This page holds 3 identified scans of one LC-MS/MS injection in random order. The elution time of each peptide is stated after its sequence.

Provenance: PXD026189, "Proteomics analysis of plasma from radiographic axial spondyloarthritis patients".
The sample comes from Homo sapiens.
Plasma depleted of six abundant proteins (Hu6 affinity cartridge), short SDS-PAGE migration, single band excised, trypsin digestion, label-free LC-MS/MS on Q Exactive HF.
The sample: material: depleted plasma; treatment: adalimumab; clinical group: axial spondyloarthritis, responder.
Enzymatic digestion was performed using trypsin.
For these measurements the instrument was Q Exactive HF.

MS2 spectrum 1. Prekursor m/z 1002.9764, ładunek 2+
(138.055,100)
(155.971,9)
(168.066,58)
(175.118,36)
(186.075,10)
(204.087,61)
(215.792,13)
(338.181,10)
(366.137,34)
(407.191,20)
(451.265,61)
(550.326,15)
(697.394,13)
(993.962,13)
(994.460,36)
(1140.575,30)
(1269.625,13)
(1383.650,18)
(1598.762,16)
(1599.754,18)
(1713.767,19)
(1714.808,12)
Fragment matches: y1 at 175.118 | y2 at 338.181 | y3 at 451.265 | y4 at 550.326 | y5 at 697.394 | y9 at 1140.575 | y10 at 1269.625 | y11 at 1383.650 | y13 at 1598.762 | y14 at 1713.767 | b3 at 407.191 | precursor-H2O^2 at 993.962 | precursor-NH3^2 at 994.460 | y13 iso1 at 1599.754
Top hit: KYN(+0.98)SQNQ(+0.98)SNNQFVLYR, high, 85%
Elution time: 41.7 minutes

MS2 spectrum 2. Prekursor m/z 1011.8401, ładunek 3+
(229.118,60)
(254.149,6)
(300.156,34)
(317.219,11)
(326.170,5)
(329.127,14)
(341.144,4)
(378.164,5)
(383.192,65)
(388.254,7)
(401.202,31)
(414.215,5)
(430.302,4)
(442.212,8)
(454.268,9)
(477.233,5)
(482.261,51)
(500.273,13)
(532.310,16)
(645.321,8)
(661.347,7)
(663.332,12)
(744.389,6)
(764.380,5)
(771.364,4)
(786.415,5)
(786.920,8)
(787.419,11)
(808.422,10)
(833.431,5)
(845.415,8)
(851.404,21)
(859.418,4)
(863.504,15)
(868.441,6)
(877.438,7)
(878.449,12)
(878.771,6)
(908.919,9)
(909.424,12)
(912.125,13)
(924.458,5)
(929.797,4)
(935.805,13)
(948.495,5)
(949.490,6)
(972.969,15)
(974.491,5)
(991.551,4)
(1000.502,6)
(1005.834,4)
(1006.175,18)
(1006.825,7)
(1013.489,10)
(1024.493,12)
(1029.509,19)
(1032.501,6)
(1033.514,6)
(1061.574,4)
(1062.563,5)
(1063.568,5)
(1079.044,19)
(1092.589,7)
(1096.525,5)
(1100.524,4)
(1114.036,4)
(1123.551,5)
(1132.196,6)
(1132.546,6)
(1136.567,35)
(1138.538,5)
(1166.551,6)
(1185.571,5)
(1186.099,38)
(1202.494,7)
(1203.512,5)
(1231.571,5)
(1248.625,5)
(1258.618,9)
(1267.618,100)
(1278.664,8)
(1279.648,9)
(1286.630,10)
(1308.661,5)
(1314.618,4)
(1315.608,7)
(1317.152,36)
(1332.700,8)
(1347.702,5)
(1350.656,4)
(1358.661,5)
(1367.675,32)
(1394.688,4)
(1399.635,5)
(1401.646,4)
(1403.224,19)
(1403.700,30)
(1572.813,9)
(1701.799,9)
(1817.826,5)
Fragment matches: y3 at 317.219 | y4 at 388.254 | y6 at 532.310 | y7 at 661.347 | y8 at 808.422 | y10 at 1024.493 | y11 at 1123.551 | y12 at 1286.630 | y13 at 1401.646 | y16 at 1701.799 | y16^2 at 851.404 | y17^2 at 908.919 | y18^2 at 972.969 | y19^2 at 1029.509 | y20^2 at 1079.044 | y21^2 at 1136.567 | y22^2 at 1186.099 | y23^2 at 1267.618 | y24^2 at 1317.152 | y25^2 at 1367.675 | y25^3 at 912.125 | y26^2 at 1403.224 | y26^3 at 935.805 | b2 at 229.118 | b3 at 300.156 | b4 at 401.202 | b5 at 500.273 | b6 at 663.332 | b8 at 877.438 | b12 at 1332.700 | y23-H2O^2 at 1258.618 | y24-NH3^2 at 1308.661 | y25-H2O^2 at 1358.661 | y26-NH3^2 at 1394.688 | b4-H2O at 383.192 | b5-H2O at 482.261 | b6-H2O at 645.321 | b7-H2O at 744.389 | b8-H2O at 859.418 | b24-H2O^2 at 1314.618 | b25-NH3^2 at 1350.656 | precursor-H2O^3 at 1005.834 | precursor-NH3^3 at 1006.175 | int YVD at 378.164 | int VYVD at 477.233 | y17^2 iso1 at 909.424
Top hit: DLATVYVDVLKDSGRDYVSQ(+0.98)FEGSALGK, very high, 98%
Elution time: 84.9 minutes

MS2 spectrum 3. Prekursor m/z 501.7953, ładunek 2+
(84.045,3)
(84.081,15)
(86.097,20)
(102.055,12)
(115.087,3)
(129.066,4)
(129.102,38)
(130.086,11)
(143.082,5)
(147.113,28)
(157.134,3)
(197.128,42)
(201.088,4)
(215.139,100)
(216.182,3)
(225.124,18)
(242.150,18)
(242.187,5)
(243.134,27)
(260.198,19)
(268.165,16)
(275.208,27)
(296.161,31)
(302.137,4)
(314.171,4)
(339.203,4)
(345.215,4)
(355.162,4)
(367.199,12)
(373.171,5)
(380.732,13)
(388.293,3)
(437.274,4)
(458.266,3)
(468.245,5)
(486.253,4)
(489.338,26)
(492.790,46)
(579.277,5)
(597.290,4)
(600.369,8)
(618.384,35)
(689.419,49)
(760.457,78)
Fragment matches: y1 at 147.113 | y2 at 275.208 | y3 at 388.293 | y4 at 489.338 | y5 at 618.384 | y6 at 689.419 | y6^2 at 345.215 | y7 at 760.457 | y7^2 at 380.732 | y8^2 at 437.274 | b2 at 243.134 | b3 at 314.171 | y1-H2O at 129.102 | y1-NH3 at 130.086 | y5-H2O at 600.369 | b2-H2O at 225.124 | b3-H2O at 296.161 | b4-H2O at 367.199 | b6-H2O at 597.290 | a1 at 102.055 | a2 at 215.139 | precursor-H2O^2 at 492.790 | int AA-CO at 115.087 | int AA at 143.082 | int AQ(+0.98) at 201.088 | int IK at 242.187 | int AQ(+0.98)T at 302.137 | int AAQ(+0.98)T at 373.171 | Imm-E-H2O at 84.045 | Imm-K-NH3 at 84.081 | Imm-L/I at 86.097
Top hit: ELAAQ(+0.98)TIKK, very high, 99%
Elution time: 16.4 minutes